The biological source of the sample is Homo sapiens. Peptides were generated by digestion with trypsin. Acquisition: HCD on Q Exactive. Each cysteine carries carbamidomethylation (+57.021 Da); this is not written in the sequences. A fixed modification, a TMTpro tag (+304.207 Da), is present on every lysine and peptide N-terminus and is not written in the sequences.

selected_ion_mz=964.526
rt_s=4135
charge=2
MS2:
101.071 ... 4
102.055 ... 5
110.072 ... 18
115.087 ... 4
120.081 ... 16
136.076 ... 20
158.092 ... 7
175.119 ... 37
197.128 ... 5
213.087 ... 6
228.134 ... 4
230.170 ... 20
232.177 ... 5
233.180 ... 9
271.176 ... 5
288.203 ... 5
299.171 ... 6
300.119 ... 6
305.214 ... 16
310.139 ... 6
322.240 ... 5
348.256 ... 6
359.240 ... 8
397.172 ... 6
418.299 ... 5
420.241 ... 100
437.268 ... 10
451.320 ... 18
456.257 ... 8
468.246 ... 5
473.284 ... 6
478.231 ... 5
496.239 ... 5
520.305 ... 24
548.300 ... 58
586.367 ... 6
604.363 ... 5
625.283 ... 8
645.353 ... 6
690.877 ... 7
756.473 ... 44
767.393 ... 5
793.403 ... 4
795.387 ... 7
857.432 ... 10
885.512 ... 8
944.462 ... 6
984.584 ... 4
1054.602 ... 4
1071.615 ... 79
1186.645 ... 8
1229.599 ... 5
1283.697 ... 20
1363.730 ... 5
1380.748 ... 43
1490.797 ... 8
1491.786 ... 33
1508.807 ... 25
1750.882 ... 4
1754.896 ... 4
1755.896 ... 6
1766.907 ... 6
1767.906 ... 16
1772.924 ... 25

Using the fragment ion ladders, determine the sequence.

A precursor at m/z 964.526 with charge 2+ means a neutral mass of 1927.037 Da.

y-ion ladder, read starting at the C-terminus, from H2O plus a proton (19.018):
y1 175.119: +156.101 = R
y2 288.203: +113.084 = L/I
y3 359.240: +71.037 = A
y4 473.284: +114.044 = N
y5 586.367: +113.083 = L/I
y7 756.473: +170.106 = a gap (could be A + V, or G + L/I, in either order)
y8 885.512: +129.039 = E
y9 984.584: +99.072 = V
y10 1071.615: +87.031 = S
y11 1186.645: +115.030 = a gap consistent with D
y12 1283.697: +97.052 = P
y13 1380.748: +97.051 = P
y14 1508.807: +128.059 = Q
Whole peptide (MH+) minus the last y ion: 419.24 = D with the terminal +304.21

b ladder as read from the N-terminus, with a proton (1.007) as the base:
b1 420.241: +419.234 = D with the terminal +304.21
b2 548.300: +128.059 = Q
b3 645.353: +97.053 = P
b5 857.432: +212.079 = a gap (could be D + P, in either order)
b6 944.462: +87.030 = S
b ion 1229.599: +285.137 = a gap (could be E + R, or V + W, in either order)

Given the precursor mass, the b ion at 1229.599 and the y ion at 756.473 break bonds that are 57.02 apart: G
Given the precursor mass, the b ion at 1229.599 and the y ion at 586.367 break bonds that are 113.09 apart: L/I

So far the sequence reads DQPP(115.030 Da)SVEGLLNALR, with masses in place of the unread parts. Any L could be I.

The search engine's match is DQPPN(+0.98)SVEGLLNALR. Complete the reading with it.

N(+0.98) weighs 115.027, for the gap of 115.030.
Whole peptide: calculated 1927.034 Da, measured 1927.037.

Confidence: high
Ions assigned: imm(Q) at 101.071 | imm(E) at 102.055 | y1-NH3 at 158.092 | y1 at 175.119 | internal-PN(+0.98) at 213.087 | internal-LN at 228.134 | y2-NH3 at 271.176 | y2 at 288.203 | internal-LNA at 299.171 | internal-PN(+0.98)S at 300.119 | cleaved tag at 305.214 | internal-PPN(+0.98) at 310.139 | y3 at 359.240 | internal-PPN(+0.98)S at 397.172 | b1 at 420.241 | y4-NH3 at 456.257 | y4 at 473.284 | internal-PPN(+0.98)SV at 496.239 | a2 at 520.305 | b2 at 548.300 | y5 at 586.367 | internal-PPN(+0.98)SVE at 625.283 | b3 at 645.353 | y13²⁺ at 690.877 | y7 at 756.473 | b5 at 857.432 | y8 at 885.512 | b6 at 944.462 | y9 at 984.584 | y10 at 1071.615 | y11 at 1186.645 | b9 at 1229.599 | y12 at 1283.697 | y13-NH3 at 1363.730 | y13 at 1380.748 | y14-H2O at 1490.797 | y14-NH3 at 1491.786 | y14 at 1508.807